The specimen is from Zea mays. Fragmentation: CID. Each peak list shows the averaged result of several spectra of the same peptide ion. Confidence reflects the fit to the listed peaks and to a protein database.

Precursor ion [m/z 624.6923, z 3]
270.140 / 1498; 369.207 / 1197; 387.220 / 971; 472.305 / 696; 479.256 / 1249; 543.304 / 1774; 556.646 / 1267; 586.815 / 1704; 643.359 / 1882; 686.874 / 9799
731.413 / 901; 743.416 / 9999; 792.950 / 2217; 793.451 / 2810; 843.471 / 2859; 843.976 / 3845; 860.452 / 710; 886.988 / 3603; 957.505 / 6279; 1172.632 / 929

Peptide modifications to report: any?
Yes. To report: carbamidomethylation on C13.

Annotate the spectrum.
m/z 731.413: y6
m/z 860.452: y7
m/z 957.505: y8
m/z 479.256: y8++
m/z 543.304: y9++
m/z 1172.632: y10
m/z 586.815: y10++
m/z 643.359: y11++
m/z 743.416: y13++
m/z 843.471: y15++
m/z 886.988: y16++
m/z 387.220: b4
m/z 270.140: b3-H2O
m/z 369.207: b4-H2O
m/z 843.976: y15++ iso1

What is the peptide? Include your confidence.
VSTVLSISKPEAC[+57.0215]VLLR
Probability: 99%

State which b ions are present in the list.
b4.